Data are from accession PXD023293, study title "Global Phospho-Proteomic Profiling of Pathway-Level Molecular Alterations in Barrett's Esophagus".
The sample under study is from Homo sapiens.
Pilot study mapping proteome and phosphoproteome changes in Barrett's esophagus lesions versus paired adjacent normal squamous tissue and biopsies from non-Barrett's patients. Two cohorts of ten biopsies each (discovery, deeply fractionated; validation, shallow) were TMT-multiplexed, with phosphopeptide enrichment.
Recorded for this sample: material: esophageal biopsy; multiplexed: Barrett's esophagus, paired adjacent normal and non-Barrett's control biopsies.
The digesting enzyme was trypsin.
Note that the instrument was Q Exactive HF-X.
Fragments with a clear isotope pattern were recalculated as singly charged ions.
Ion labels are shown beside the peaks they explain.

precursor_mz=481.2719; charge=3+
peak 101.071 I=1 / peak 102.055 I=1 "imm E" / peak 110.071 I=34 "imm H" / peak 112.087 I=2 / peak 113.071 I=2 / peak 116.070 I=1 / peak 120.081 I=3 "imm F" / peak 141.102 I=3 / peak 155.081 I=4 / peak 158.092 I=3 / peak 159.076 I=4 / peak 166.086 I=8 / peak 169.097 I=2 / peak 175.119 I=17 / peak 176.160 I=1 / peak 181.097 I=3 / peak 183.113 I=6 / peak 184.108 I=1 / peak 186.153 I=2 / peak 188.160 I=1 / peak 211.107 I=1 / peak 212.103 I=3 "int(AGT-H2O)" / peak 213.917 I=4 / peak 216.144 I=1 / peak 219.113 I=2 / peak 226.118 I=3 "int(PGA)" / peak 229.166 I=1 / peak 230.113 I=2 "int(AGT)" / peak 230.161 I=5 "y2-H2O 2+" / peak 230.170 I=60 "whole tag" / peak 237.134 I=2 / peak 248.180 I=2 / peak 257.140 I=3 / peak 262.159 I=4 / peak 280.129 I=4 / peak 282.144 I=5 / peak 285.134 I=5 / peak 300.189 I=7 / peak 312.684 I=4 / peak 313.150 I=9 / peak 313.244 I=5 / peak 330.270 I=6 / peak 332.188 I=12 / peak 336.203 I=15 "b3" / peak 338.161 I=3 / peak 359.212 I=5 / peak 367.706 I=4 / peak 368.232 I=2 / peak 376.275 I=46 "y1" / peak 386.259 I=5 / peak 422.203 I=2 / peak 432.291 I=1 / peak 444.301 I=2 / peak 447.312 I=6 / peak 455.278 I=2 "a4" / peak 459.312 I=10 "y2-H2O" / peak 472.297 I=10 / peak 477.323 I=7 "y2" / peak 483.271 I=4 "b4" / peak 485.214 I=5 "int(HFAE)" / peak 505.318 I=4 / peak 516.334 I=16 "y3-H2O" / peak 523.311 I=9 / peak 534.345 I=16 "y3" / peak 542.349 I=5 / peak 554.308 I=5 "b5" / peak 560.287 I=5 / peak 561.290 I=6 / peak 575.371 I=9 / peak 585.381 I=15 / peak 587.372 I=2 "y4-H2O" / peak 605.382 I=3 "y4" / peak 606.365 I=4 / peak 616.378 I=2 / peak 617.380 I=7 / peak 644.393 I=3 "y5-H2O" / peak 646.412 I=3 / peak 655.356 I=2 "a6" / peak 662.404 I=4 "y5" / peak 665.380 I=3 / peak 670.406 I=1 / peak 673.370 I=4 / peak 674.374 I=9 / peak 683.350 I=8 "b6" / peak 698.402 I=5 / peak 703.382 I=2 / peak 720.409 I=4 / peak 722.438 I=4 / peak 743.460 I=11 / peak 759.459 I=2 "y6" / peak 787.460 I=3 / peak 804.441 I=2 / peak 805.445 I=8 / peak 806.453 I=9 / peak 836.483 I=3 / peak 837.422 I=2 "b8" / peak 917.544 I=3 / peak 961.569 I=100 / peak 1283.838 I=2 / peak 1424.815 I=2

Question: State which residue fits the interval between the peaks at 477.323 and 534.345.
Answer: The residue matching the gap of 57.022 is glycine (G), residue mass 57.021.

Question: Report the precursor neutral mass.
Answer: First m/z − 1.00728, then × 3: 1440.794 Da.

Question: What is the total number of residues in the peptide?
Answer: 12 residues long.

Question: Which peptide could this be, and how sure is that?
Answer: VVHFAEPGAGTK[+229.1629] (99%)